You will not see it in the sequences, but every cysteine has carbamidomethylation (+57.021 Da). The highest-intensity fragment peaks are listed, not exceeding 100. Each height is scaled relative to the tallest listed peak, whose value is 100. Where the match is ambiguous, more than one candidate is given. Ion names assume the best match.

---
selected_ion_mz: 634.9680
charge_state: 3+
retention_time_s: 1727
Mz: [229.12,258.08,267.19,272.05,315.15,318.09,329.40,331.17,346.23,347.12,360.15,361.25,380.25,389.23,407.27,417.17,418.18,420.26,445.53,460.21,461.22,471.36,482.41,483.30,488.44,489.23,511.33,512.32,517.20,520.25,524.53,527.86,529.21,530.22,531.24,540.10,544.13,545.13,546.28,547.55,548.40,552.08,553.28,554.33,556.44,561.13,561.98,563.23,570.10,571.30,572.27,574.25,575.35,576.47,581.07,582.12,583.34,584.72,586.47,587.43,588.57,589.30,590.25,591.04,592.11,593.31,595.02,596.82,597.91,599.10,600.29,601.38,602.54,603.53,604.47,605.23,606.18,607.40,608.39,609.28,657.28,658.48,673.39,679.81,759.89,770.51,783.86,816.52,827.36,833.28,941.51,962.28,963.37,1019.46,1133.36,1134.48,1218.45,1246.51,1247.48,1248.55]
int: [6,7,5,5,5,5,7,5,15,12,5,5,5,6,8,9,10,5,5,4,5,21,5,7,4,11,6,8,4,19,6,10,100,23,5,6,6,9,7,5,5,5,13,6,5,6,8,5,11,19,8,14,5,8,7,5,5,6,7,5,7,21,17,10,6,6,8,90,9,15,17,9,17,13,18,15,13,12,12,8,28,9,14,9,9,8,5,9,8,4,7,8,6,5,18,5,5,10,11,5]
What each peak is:
ion	m/z
y5	529.21
y6	657.28
y7	770.51
y8	827.36
y10	941.51
y10 2+	471.36
y14 2+	679.81
y15 2+	759.89
y16 2+	816.52
y17 3+	596.82
b2	272.05
b4	545.13
b6	673.39
b7	833.28
b7 2+	417.17
b8	962.28
b9	1019.46
b11	1133.36
b12	1246.51
a5	574.25
y5 iso1	530.22
b8 iso1	963.37
b11 iso1	1134.48
Match: DRICGACEGGGIKPGAER (99%)
Theoretical neutral mass: 1901.8836 Da | Mass error: -0.8 ppm | Cleavages seen: 12 of 17 | Order taken from the database: G5-A6, P14-R18

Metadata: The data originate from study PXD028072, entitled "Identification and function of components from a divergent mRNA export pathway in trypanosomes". Species sampled: Trypanosoma cruzi Dm28c. Sample details: strain: Dm28c; genotype: wild type. The peptides result from digestion with trypsin. Data were collected on LTQ Orbitrap XL ETD. Fragment masses are of low resolution, good to about 0.5 m/z.